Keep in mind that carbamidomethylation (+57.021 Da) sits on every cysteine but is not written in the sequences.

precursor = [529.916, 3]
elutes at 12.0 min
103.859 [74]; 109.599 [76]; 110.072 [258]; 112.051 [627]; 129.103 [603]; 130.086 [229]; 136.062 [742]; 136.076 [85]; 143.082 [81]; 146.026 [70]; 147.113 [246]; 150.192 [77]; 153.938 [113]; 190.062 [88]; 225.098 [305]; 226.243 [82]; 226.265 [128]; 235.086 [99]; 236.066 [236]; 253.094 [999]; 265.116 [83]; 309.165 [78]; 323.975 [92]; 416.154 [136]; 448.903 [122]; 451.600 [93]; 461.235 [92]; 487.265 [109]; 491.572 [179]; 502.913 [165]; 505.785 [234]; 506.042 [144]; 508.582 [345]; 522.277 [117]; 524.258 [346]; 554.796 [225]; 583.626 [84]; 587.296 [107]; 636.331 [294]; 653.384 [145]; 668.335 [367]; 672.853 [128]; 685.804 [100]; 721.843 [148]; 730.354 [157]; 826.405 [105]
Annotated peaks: 147.113 y1 +K, 653.384 y6, 522.277 y10 2+, 668.335 y12 2+ +YE, 491.572 y13 3+ +H, 253.094 b2 +DH, 416.154 b3 +Y, 685.804 b12 2+, 129.103 y1-H2O, 130.086 y1-NH3, 636.331 y12-CH4SO 2+, 235.086 b2-H2O, 225.098 a2, 508.582 parent-CH4SO 3+, 110.072 Imm-H, 136.076 Imm-Y
Possible peptides:
1. DHYEATAM(+15.99)HRAAAK (0.90)
Matched intensity: 48%
Protein match: 26S proteasome non-ATPase regulatory subunit 10 (PSMD10, O75832)
Protein positions: 136-149
Organism: Homo sapiens
Precursor neutral mass: 1586.726 Da
Order not shown by the fragments: A5-M8, H9-A12

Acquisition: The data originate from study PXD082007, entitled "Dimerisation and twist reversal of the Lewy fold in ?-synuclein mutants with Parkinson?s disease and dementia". Organism(s): Homo sapiens. Experimental condition: material: brain; extract: sarkosyl-insoluble fraction; clinical group: Parkinson's disease; method: label-free LC-MS/MS, Q Exactive Plus. Digestion of the proteins employed trypsin. Spectra were acquired by HCD fragmentation.